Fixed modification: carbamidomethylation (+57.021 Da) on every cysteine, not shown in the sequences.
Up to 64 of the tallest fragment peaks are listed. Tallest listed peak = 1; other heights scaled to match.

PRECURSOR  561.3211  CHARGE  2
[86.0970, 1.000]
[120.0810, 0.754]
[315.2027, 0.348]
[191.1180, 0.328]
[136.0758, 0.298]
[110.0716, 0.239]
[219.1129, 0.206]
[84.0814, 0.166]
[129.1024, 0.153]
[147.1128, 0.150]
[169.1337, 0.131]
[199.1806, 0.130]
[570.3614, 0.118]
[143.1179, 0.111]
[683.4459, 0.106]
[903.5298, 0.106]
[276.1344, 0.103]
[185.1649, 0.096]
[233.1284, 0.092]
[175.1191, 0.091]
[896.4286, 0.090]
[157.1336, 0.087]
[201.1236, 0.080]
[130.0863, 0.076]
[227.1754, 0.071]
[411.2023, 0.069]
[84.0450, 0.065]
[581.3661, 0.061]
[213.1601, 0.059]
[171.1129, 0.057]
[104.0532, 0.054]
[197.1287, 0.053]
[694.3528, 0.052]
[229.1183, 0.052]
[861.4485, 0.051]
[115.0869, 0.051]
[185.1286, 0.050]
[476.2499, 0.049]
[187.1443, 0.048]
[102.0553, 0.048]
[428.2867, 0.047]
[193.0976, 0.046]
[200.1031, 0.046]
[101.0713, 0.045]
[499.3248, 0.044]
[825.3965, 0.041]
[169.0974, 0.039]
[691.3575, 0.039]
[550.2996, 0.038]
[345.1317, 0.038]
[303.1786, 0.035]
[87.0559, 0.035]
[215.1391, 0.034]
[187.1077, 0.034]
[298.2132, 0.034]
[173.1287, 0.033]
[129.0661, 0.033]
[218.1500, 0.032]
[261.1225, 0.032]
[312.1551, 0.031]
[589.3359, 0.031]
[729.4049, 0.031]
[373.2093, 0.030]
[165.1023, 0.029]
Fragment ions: {"147.1128": "y1 +K", "218.1500": "y2 +A", "315.2027": "y3 +P", "428.2867": "y4 +L", "499.3248": "y5 +A", "570.3614": "y6 +A", "683.4459": "y7 +L", "903.5298": "y9 +GY", "219.1129": "b2 +FA", "276.1344": "b3 +G", "694.3528": "b7", "129.1024": "y1-H2O", "130.0863": "y1-NH3", "201.1236": "y2-NH3", "191.1180": "a2", "101.0713": "int AG-CO", "129.0661": "int AG", "157.1336": "int LA-CO", "169.0974": "int PA", "185.1286": "int LA", "84.0814": "Imm-K-NH3", "86.0970": "Imm-L/I", "120.0810": "Imm-F", "136.0758": "Imm-Y"}
Possible identities: {"FAGYLAALPAK": "99%"}
PTMs: none
Formula: C55H84N12O13
Calculated mass: 1120.6281 Da
Mass error: -0.4 ppm
Matched intensity: 65%
Backbone bonds with an ion: 9 of 10
Protein's organism: Cupriavidus necator
Measured neutral mass: 1120.628 Da

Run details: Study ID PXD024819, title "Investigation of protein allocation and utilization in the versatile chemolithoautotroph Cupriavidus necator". Sample from Cupriavidus necator H16. Recorded for this sample: strain: H16 (DSM 428); genome: GCA_000009285.2; material: whole cells; setting: chemostat steady state; medium: minimal medium, ammonium limitation (fructose carbon source); dilution rate: 0.20 per hour. Enzyme used for proteolysis: trypsin. Setup: Q Exactive HF, HCD.